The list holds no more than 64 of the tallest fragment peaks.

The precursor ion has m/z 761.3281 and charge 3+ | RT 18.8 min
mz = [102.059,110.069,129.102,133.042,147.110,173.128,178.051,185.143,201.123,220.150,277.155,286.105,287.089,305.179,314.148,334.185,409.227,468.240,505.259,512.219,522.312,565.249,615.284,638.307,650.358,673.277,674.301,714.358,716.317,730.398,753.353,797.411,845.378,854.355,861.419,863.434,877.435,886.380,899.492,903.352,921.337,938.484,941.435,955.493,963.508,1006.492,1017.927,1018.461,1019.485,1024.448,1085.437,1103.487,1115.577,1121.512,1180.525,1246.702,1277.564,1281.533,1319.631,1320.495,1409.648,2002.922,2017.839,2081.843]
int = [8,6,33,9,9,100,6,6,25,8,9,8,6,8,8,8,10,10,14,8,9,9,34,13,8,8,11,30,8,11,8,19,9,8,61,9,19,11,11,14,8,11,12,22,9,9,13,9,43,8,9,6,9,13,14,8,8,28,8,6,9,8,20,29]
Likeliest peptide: TVLM(+15.99)NHC(+57.02)SGSC(+57.02)GTFVM(+15.99)YSAK (confidence 90%)
Mods: oxidation on M4, carbamidomethylation on C7, carbamidomethylation on C11 and oxidation on M16
Theoretical neutral mass: 2280.9636 Da
Bond coverage: 9 of 19
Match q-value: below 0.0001
Source protein: Mucin-2 (MUC2, Q02817)
Position in protein: 5202-5221
Neutral mass: 2280.962 Da
Stretches of unproven order: T1-V2, L3-N5, H6-C11, S18-K20
Explained peaks: 305.179 -> y3+; 468.240 -> y4+; 615.284 -> y5+; 714.358 -> y6+; 861.419 -> y7+; 1019.485 -> y9+; 854.355 -> y15++; 2081.843 -> y18+; 201.123 -> b2+; 1320.495 -> b12+; 129.102 -> y1-H2O+; 955.493 -> y9-CH4SO+; 1085.437 -> b10-H2O+; 173.128 -> a2+; 110.069 -> imm(H); 133.042 -> imm(C(cam))

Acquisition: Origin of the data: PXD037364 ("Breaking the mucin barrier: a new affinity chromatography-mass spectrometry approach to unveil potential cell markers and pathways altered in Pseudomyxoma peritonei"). Organisms in this study: Homo sapiens and Trypanosoma cruzi cruzi. The study develops an affinity chromatography protocol to deplete glycoproteins, albumin and immunoglobulins from mucinous pseudomyxoma peritonei tumours so that their proteome can be measured. Soft and hard mucin samples from low- and high-grade tumours were compared with control appendix and normal colon tissue by SWATH label-free quantification. Mucin homogenised, Con A then albumin/IgG depletion columns, acetone precipitation, EasyPep trypsin digestion; nanoLC on TripleTOF 6600+, pooled DDA runs for spectral library, samples by SWATH DIA. Proteolytic enzyme: trypsin. The mass spectrometer used for acquisition was TripleTOF 6600.